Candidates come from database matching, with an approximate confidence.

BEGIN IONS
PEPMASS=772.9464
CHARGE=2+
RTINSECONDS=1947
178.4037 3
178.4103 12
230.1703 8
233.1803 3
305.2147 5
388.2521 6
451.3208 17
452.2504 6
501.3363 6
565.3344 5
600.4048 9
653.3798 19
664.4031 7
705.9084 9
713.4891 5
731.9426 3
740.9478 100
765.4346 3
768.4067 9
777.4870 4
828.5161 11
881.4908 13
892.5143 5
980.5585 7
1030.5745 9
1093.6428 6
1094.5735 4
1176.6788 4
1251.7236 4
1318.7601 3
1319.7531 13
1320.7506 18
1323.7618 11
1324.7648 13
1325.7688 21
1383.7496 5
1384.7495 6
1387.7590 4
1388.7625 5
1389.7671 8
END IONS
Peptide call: (+304.21)-M(+15.99)LVLDSDK(+304.21), probability 99%
Mods: a TMTpro tag on the N-terminus, oxidation on M1 and a TMTpro tag on K8; Monoisotopic mass: 1543.8777 Da; Intensity explained: 61%; Backbone bonds with an ion: 6 of 7; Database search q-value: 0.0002; Protein: Mitogen-activated protein kinase 14 (MAPK14, Q16539); Organism: Homo sapiens; Observed mass: 1543.878 Da
Fragment ions: 451.3208 -> y1+ +K(+304.21) | 653.3798 -> y3+ +SD | 768.4067 -> y4+ +D | 881.4908 -> y5+ +L | 980.5585 -> y6+ +V | 1093.6428 -> y7+ +L | 452.2504 -> b1+ +(+304.21)-M(+15.99) | 565.3344 -> b2+ +L | 664.4031 -> b3+ +V | 777.4870 -> b4+ +L | 892.5143 -> b5+ +D | 1094.5735 -> b7+ +SD | 501.3363 -> b2-CH4SO+ | 600.4048 -> b3-CH4SO+ | 713.4891 -> b4-CH4SO+ | 828.5161 -> b5-CH4SO+ | 1030.5745 -> b7-CH4SO+ | 740.9478 -> precursor-CH4SO++ | 305.2147 -> cleaved tag

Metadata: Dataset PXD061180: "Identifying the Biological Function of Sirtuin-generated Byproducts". The sample is from Homo sapiens. Experimental condition: strain: HCT116; material: cell lysate; extract: soluble fraction after 48-58 °C heat gradient; multiplexed treatments: water control, O-acetyl-ADP-ribose, ADP-ribose, nicotinamide, NAD, AMP (1 mM each). The protein sample was treated with trypsin for digestion. Measured on Orbitrap Fusion Lumos (HCD).